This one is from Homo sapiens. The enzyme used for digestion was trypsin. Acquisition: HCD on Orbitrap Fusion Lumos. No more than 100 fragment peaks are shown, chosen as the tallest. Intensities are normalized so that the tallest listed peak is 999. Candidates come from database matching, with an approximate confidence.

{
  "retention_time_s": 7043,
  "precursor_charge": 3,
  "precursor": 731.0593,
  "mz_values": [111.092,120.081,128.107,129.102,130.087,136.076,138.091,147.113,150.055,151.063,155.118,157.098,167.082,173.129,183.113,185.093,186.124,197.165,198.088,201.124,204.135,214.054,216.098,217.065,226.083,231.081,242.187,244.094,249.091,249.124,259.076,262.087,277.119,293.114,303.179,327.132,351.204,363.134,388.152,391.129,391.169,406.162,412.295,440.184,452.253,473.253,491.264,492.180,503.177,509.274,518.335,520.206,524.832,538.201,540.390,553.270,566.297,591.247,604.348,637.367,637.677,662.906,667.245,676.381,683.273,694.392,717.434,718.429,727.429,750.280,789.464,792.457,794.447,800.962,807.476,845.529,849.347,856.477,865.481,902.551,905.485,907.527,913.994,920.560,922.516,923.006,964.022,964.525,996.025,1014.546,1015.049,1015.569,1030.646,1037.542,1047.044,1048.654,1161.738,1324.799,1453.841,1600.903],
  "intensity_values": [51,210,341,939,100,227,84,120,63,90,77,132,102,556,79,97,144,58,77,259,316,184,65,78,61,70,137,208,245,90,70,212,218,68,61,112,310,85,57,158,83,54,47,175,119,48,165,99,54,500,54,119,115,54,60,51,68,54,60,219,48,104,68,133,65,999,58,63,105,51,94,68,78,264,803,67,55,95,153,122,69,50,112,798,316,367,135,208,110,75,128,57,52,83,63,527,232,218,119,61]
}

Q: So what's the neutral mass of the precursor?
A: 2190.156 Da, where the mass equals 3 times (m/z − 1.00728).

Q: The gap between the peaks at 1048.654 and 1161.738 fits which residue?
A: The distance between the peaks is 113.084, which fits the residue mass of leucine or isoleucine (L/I), 113.084.

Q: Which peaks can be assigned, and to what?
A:
| m/z | ion |
|---|---|
| 147.113 | y1+ +K |
| 204.135 | y2+ +G |
| 351.204 | y3+ +F |
| 452.253 | y4+ +T |
| 509.274 | y5+ +G |
| 637.367 | y6+ +K |
| 694.392 | y7+ +G |
| 807.476 | y8+ +L |
| 920.560 | y9+ +L |
| 1048.654 | y10+ +K |
| 524.832 | y10++ |
| 1161.738 | y11+ +L |
| 1324.799 | y12+ +Y |
| 662.906 | y12++ |
| 1453.841 | y13+ +E |
| 727.429 | y13++ |
| 1600.903 | y14+ +F |
| 800.962 | y14++ |
| 865.481 | y15++ +E |
| 996.025 | y17++ +M[Oxidation]N |
| 201.124 | b2+ +VT |
| 591.247 | b5+ +M[Oxidation]NE |
| 129.102 | y1-H2O+ |
| 130.087 | y1-NH3+ |
| 186.124 | y2-H2O+ |
| 491.264 | y5-H2O+ |
| 676.381 | y7-H2O+ |
| 789.464 | y8-H2O+ |
| 902.551 | y9-H2O+ |
| 1030.646 | y10-H2O+ |
| 718.429 | y13-H2O++ |
| 792.457 | y14-NH3++ |
| 856.477 | y15-H2O++ |
| 913.994 | y16-NH3++ |
| 964.022 | y17-CH4SO++ |
| 1037.542 | y18-H2O++ |
| 183.113 | b2-H2O+ |
| 849.347 | b7-H2O+ |
| 173.129 | a2+ |
| 216.098 | internal NE-CO |
| 226.083 | internal NE-H2O |
| 231.081 | internal TM[Oxidation]-H2O |
| 242.187 | internal LK |
| 244.094 | internal NE |
| 249.091 | internal TM[Oxidation] |
| 249.124 | internal TF |
| 262.087 | internal M[Oxidation]N |
| 277.119 | internal EF |
| 293.114 | internal EY |
| 363.134 | internal TM[Oxidation]N |
| 388.152 | internal EFE-H2O |
| 391.129 | internal M[Oxidation]NE |
| 406.162 | internal EFE |
| 412.295 | internal KLLG |
| 440.184 | internal FEY |
| 492.180 | internal TM[Oxidation]NE |
| 518.335 | internal YLKL |
| 520.206 | internal NEFE |
| 538.201 | internal M[Oxidation]NEF |
| 553.270 | internal FEYL |
| 120.081 | Imm-F |
| 136.076 | Imm-Y |
| 964.525 | y17-CH4SO++ M+1 |

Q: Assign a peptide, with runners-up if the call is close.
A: VTM[Oxidation]NEFEYLKLLGKGTFGK
P(correct): 99%

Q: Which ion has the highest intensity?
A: m/z 694.392 = y7+; the last 7 residues (GKGTFGK), charge 1+.

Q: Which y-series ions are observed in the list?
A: y1, y2, y3, y4, y5, y6, y7, y8, y9, y10, y11, y12, y13, y14, y15 and y17.